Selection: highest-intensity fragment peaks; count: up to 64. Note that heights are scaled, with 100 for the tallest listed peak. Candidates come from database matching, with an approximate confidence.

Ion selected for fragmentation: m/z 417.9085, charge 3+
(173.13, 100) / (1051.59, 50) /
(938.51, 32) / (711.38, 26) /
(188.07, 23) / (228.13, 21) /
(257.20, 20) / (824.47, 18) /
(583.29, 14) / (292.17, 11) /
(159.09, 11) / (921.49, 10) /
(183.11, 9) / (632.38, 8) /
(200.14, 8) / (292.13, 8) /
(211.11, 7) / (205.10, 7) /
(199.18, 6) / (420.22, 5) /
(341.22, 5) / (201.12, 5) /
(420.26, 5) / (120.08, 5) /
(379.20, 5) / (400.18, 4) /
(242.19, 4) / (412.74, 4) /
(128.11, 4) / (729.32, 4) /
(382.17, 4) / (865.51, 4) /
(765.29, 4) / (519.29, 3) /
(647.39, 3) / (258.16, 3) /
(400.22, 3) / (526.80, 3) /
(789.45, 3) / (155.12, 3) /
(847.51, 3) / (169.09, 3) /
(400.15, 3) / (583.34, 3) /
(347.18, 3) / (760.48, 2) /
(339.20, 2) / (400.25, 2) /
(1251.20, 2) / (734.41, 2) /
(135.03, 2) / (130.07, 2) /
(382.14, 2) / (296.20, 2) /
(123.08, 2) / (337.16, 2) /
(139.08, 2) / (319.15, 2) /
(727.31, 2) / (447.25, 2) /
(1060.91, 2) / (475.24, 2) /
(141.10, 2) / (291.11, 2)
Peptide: SLLNIKYKSW
Estimated probability: 99%
Modified residues: none | Calculated mass: 1250.7023 Da | Matched intensity: 68% | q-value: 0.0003 | Protein match: Lipid scramblase CLPTM1L (CLPTM1L, Q96KA5) | Species: Homo sapiens | Measured neutral mass: 1250.704 Da
Annotation:
m/z 159.09: W immonium
m/z 173.13: a2
m/z 183.11: b2-H2O
m/z 200.14: int(LN-CO)
m/z 201.12: b2
m/z 205.10: y1
m/z 228.13: int(LN)
m/z 242.19: int(IK)
m/z 292.13: y2
m/z 292.17: int(KY)
m/z 296.20: b3-H2O
m/z 341.22: int(LLN)
m/z 379.20: int(YKS)
m/z 412.74: y6++
m/z 420.22: y3
m/z 420.26: int(KYK)
m/z 519.29: int(NIKY)
m/z 583.29: y4
m/z 711.38: y5
m/z 824.47: y6
m/z 938.51: y7
m/z 1051.59: y8

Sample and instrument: Derived from Homo sapiens. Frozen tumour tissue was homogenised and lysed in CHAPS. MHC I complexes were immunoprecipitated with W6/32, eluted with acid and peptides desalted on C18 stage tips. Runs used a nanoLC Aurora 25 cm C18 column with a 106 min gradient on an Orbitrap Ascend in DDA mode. Experimental condition: material: primary tumor tissue (large intestine); clinical group: colorectal adenocarcinoma; extract: HLA class I peptides (W6/32 immunoprecipitation). Protease: none. Instrument | Orbitrap Ascend.